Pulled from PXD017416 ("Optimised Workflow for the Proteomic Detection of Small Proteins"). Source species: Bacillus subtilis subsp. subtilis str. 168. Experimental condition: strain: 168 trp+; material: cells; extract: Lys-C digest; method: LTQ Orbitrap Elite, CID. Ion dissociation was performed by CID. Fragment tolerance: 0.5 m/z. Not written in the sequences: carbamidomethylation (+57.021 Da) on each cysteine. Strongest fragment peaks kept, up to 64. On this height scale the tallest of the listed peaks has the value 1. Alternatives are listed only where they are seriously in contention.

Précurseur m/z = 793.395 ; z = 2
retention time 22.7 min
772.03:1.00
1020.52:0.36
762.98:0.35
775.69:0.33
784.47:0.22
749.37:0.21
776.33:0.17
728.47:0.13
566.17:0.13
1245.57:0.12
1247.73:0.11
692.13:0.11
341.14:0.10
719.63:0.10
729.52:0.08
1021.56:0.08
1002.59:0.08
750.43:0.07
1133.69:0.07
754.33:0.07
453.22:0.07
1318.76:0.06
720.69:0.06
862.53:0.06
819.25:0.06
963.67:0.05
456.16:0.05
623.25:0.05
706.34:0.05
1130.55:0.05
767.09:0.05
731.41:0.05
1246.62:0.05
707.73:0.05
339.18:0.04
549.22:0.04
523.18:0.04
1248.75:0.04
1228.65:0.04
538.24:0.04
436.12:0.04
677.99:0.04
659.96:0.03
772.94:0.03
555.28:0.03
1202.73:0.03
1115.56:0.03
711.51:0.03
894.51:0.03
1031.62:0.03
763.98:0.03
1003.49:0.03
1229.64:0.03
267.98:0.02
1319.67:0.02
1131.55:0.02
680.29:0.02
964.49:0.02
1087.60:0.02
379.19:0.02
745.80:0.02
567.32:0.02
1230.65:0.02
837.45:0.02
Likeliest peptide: (carb)-SHANIGTIGHVDHGK
Certainty: 90%
Could also be: none found
Elemental formula: C66H104N24O22
Theoretical neutral mass: 1584.7757 Da
Share of listed intensity explained: 51%
Backbone bonds with an ion: 12 of 14
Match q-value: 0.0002
Protein match: Elongation factor Tu (tuf, P33166)
Protein's organism: Bacillus subtilis
Observed mass: 1584.775 Da
Fragment assignments: y10 = 1020.52, prec-H2O 2+ = 784.47, y7 = 749.37, y14 2+ = 728.47, b5 = 566.17, b12 = 1245.57, y12 = 1247.73, y6 or b13 2+ = 692.13, y3 = 341.14, y14-H2O 2+ = 719.63, y10 isotope = 1021.56, y10-H2O = 1002.59, y7 isotope = 750.43, y11 = 1133.69, b4 = 453.22, y13 = 1318.76, y8 = 862.53, y4 = 456.16, b6 = 623.25, b7-H2O = 706.34, b11 = 1130.55, y7-H2O = 731.41, b12 isotope = 1246.62, b3 = 339.18, b5-NH3 = 549.22, y12 isotope = 1248.75, b12-NH3 = 1228.65, b4-NH3 = 436.12, y13 2+ = 659.96, y5 = 555.28, y11-H2O = 1115.56, b9 = 894.51, b10 = 1031.62, b2 = 267.98, y13 isotope = 1319.67, b11 isotope = 1131.55, b8 = 837.45